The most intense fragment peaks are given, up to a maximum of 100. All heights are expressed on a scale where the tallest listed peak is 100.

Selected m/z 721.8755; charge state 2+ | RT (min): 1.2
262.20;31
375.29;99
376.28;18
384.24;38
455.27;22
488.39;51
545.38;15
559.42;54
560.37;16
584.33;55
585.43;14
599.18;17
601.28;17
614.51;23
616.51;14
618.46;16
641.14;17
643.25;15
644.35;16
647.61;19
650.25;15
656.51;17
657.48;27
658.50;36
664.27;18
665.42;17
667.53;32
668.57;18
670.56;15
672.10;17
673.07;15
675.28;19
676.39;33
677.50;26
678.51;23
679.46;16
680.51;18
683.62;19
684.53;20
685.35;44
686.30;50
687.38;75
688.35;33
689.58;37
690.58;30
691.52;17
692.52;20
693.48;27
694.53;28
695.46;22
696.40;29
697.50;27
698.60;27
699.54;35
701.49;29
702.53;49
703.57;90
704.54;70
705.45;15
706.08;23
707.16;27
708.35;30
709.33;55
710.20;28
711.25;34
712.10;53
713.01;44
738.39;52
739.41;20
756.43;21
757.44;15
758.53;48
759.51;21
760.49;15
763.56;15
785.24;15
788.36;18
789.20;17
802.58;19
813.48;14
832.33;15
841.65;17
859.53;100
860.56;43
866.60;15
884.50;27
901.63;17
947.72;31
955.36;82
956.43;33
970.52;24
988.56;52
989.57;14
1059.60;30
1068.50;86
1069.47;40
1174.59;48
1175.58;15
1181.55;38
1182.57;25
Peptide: (+26.02)-ELDAETAQAIISR (90%)
Mods: an acetaldehyde adduct on the N-terminus; Theoretical neutral mass: 1441.7413 Da; Precursor mass error: -3.3 ppm; Matched intensity: 42%; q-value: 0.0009; Observed mass: 1441.736 Da; Order not shown by the fragments: S12-R13
Peak identities: y2 = 262.20 | y3 = 375.29 | y3 13C = 376.28 | b3 = 384.24 | b4 = 455.27 | y4 = 488.39 | y5 = 559.42 | y5 13C = 560.37 | b5 = 584.33 | b5 13C = 585.43 | y12(2+) = 644.35 | b6 = 685.35 | y6 = 687.38 | y6 13C = 688.35 | b7-H2O = 738.39 | b7-H2O 13C = 739.41 | b7 = 756.43 | y7 = 758.53 | y7 13C = 759.51 | y8 = 859.53 | y8 13C = 860.56 | b8 = 884.50 | y9-H2O = 970.52 | y9 = 988.56 | y9 13C = 989.57 | y10 = 1059.60 | b10 = 1068.50 | b10 13C = 1069.47 | y11 = 1174.59 | y11 13C = 1175.58 | b11 = 1181.55 | b11 13C = 1182.57

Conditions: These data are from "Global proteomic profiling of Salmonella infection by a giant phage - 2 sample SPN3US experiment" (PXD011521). Digestion was done with trypsin. Instrument | LTQ Orbitrap Velos. MS2 resolution: low (0.5 m/z tolerance).